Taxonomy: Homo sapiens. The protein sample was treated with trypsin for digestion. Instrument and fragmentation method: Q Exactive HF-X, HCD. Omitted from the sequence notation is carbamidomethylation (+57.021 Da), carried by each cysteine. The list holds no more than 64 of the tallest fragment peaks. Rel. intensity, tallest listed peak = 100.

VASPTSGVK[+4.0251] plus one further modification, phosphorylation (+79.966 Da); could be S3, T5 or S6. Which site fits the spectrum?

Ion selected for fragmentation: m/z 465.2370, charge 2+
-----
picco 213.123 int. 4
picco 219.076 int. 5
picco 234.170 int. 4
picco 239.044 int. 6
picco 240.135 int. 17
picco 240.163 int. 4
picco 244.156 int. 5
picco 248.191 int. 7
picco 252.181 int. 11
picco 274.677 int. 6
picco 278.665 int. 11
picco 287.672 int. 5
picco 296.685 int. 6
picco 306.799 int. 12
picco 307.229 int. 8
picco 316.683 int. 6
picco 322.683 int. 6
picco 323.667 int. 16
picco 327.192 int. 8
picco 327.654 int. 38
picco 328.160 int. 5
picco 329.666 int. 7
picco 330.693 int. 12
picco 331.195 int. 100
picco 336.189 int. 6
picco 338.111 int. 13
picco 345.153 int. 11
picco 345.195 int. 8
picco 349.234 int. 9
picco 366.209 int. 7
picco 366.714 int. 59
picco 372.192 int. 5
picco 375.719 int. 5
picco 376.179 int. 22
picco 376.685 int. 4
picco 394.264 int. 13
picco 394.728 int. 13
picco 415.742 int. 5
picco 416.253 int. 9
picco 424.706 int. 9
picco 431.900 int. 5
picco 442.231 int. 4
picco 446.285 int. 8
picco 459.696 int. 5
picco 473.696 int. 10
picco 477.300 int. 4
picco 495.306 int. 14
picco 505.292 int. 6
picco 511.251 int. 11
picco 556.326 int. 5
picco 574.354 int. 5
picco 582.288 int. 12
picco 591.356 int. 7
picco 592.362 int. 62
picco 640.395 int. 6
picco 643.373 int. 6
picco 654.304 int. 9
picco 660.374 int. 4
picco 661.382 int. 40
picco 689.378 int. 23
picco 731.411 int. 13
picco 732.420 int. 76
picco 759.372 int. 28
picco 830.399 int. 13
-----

So it is S3: VAS[+79.9663]PTSGVK[+4.0251]. ion(s): b3 at 338.111, y5 at 495.306 and y6 at 592.362 | fits: S3 | does not fit: T5. A fit to b3 at 338.111, y5 at 495.306 and y6 at 592.362 is obtained with S3 and not with S6.

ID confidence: near certain, 99%
Assignments: 239.04 internal AS[+79.9663], 240.14 b3-H3PO4, 296.69 y6++, 307.23 y3, 331.20 y7-H3PO4++, 338.11 b3, 366.71 y8-H3PO4++, 394.26 y4, 416.25 p-H3PO4++, 442.23 internal PTSGV, 477.30 y5-H2O, 495.31 y5, 574.35 y6-H2O, 582.29 b7-H3PO4, 592.36 y6, 661.38 y7-H3PO4, 732.42 y8-H3PO4, 759.37 y7, 830.40 y8